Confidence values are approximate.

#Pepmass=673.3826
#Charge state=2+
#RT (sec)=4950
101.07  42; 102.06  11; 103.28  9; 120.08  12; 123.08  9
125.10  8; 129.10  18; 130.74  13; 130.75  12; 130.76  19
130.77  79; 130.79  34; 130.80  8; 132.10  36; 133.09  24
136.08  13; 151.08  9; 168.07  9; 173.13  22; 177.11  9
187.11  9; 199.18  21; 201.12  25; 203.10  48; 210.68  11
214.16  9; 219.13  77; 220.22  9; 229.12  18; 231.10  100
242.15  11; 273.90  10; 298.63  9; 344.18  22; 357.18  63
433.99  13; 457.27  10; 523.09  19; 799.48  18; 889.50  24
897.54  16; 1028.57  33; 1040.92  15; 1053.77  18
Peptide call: TEILTKINDVSL
Estimated probability: 0.99
Modified residues: none; Chemical formula: C59H104N14O21; Intensity explained: 38%; Cleavages seen: 6 of 11; Protein: Sushi domain-containing protein 1 (SUSD1, Q6UWL2); Measured neutral mass: 1344.751 Da; Residues the ladder does not order: T1-E2, T5-D9
Assignments: imm(E) at 102.06 | y1 at 132.10 | y2-H2O at 201.12 | a2 at 203.10 | y2 at 219.13 | b2 at 231.10 | b3 at 344.18 | b4 at 457.27 | y8 at 889.50 | b9 at 1028.57

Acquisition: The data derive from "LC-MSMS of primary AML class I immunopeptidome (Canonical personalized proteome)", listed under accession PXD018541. In terms of species, the sample is from Homo sapiens. Conditions of this sample: material: leukemic blasts; clinical group: acute myeloid leukemia; extract: MHC class I peptides. Digestion protocol: none (no protease). Instrument = Q Exactive HF.